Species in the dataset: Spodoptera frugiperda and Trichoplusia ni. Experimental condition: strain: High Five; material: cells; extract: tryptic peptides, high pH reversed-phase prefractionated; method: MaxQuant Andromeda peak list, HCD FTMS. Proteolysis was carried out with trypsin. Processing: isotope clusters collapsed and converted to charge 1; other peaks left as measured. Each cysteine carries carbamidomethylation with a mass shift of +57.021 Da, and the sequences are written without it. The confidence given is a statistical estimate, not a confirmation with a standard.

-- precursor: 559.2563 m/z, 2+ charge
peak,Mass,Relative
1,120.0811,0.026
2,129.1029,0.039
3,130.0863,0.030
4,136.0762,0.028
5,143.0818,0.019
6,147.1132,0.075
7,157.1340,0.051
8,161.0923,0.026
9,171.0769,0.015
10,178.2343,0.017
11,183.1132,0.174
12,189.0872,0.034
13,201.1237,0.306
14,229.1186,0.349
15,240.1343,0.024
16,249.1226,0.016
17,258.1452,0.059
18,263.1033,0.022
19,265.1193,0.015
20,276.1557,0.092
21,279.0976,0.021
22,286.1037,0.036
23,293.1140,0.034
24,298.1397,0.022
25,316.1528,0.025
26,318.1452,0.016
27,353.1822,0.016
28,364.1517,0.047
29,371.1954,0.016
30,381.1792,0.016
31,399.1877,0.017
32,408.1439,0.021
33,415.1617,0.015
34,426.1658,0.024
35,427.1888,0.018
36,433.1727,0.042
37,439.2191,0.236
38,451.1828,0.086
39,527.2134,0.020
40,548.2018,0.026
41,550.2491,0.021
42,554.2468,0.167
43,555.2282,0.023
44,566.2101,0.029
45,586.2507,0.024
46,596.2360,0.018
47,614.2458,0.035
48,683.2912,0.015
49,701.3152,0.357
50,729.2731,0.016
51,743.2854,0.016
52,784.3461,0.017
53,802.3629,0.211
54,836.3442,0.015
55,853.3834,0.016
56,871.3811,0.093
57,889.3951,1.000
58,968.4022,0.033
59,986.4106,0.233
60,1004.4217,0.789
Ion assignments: 147.1132 = y1; 276.1557 = y2; 439.2191 = y3; 554.2468 = y4; 701.3152 = y5; 802.3629 = y6; 889.3951 = y7; 1004.4217 = y8; 229.1186 = b2; 316.1528 = b3; 129.1029 = y1-H2O; 130.0863 = y1-NH3; 258.1452 = y2-H2O; 784.3461 = y6-H2O; 871.3811 = y7-H2O; 986.4106 = y8-H2O; 298.1397 = b3-H2O; 399.1877 = b4-H2O; 201.1237 = a2; 550.2491 = prec-H2O^2; 161.0923 = internal-ST-CO; 171.0769 = internal-ST-H2O; 189.0872 = internal-ST; 249.1226 = internal-TF; 263.1033 = internal-FD; 265.1193 = internal-YE-CO; 279.0976 = internal-DY; 293.1140 = internal-YE; 364.1517 = internal-TFD; 408.1439 = internal-DYE; 426.1658 = internal-FDY; 451.1828 = internal-DSTF; 527.2134 = internal-TFDY; 120.0811 = imm(F); 136.0762 = imm(Y)
Best candidate: LDSTFDYEK
Assignment confidence: 0.99
PTMs: none
Molecular formula: C50H72N10O19
Calculated mass: 1116.4975 Da
Precursor error: +0.5 ppm
Intensity explained: 86%
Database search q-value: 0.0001
Taxon: Trichoplusia ni